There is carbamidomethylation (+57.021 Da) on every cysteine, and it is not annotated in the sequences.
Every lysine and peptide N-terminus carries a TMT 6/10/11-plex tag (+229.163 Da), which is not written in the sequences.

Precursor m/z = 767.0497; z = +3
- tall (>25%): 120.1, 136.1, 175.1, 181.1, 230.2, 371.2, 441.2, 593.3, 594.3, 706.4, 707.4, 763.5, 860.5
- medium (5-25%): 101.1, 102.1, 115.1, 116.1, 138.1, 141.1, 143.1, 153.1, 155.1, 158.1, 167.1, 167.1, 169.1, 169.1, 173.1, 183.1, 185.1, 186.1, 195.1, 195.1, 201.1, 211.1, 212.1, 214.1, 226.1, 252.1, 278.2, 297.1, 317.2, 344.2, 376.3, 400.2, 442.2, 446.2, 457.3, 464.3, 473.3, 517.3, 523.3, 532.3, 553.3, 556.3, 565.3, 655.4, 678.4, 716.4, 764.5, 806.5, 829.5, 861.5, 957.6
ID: VAKRHYEPPAVEYDS[Phospho]
Probability correct: 55%
Other possibilities: VAKRHYEPPAVEY[Phospho]DS, 30%
The doubt is over which residue is modified.
Precursor neutral mass: 2298.127 Da
Ions assigned (best match): 136.1 (Imm-Y) | 186.1 (y1) | 464.3 (y3) | 593.3 (y4) | 594.3 (y4 M+1) | 763.5 (y6) | 764.5 (y6 M+1) | 860.5 (y7) | 861.5 (y7 M+1) | 957.6 (y8)

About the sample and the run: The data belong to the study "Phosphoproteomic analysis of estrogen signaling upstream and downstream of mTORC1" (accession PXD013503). The sample is from Homo sapiens. Sample details: strain: MCF-7; material: cells; mixed conditions: estrogen; estrogen plus rapamycin. Spectra from Q Exactive. MS2 resolution: low (0.5 m/z tolerance).